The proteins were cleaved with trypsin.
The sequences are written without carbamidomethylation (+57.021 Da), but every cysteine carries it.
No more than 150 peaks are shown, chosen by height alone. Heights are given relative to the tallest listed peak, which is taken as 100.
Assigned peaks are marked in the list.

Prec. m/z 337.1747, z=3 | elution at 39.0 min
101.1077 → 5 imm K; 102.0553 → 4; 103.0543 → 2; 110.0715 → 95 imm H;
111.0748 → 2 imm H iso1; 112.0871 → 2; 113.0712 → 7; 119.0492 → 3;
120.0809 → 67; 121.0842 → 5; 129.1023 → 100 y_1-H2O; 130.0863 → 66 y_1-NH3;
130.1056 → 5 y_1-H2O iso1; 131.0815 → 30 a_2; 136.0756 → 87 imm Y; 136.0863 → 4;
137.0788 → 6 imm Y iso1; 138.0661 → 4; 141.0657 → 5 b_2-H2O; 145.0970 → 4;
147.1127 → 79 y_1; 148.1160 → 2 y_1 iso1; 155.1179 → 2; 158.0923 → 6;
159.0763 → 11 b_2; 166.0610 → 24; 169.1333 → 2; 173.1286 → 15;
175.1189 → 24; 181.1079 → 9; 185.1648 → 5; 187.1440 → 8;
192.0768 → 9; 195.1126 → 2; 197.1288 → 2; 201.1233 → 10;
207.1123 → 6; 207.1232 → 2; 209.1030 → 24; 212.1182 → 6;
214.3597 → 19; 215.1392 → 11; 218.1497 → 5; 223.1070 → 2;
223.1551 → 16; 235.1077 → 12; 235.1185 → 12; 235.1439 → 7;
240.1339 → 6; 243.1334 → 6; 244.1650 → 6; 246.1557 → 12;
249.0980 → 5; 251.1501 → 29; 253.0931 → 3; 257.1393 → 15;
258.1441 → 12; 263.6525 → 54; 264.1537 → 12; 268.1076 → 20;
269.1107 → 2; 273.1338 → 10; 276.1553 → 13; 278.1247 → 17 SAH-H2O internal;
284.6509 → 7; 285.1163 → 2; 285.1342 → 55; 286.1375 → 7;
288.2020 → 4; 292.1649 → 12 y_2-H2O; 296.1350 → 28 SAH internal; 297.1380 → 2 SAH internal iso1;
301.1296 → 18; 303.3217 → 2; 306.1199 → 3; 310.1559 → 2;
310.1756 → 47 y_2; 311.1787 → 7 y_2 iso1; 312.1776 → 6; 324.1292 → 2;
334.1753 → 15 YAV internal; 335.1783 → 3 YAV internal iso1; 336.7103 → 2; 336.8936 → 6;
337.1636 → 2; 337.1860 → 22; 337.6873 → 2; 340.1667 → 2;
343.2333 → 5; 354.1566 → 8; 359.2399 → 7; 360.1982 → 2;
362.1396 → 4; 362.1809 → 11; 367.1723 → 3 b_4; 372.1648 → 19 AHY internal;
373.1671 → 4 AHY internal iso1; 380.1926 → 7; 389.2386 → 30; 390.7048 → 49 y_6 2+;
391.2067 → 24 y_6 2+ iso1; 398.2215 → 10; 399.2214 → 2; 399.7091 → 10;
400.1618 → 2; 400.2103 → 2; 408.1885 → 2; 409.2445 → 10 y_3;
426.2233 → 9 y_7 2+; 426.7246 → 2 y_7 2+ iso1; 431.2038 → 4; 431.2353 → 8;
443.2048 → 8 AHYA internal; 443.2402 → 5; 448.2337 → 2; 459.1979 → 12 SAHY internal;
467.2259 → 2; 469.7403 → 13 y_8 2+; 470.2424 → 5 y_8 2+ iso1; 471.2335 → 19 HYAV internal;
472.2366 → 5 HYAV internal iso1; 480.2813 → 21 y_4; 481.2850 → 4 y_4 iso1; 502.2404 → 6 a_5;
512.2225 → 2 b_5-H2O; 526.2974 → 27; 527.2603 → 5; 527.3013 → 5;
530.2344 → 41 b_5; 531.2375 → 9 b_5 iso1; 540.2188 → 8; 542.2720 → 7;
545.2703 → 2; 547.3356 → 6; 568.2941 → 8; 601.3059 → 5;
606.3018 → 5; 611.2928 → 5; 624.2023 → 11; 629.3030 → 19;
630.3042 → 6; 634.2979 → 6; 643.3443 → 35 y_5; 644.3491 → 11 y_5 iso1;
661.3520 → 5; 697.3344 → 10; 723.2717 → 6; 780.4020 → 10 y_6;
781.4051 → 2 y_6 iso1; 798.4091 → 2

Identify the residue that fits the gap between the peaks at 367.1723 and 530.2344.
The gap amounts to 163.0621; the matching residue is tyrosine (Y) at residue mass 163.0633.

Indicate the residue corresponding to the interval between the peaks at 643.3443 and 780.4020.
Difference 137.0577, in line with histidine (H) (residue mass 137.0589).

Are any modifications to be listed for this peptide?
Modifications to report: none.

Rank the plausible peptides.
* ASAHYAVYK: 99%

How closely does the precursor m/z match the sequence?
The expected m/z is 337.1749, making the error -0.6 ppm.

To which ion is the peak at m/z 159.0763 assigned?
The peak at m/z 159.0763 is assigned to b_2, which represents the first 2 residues (AS), charge 1+.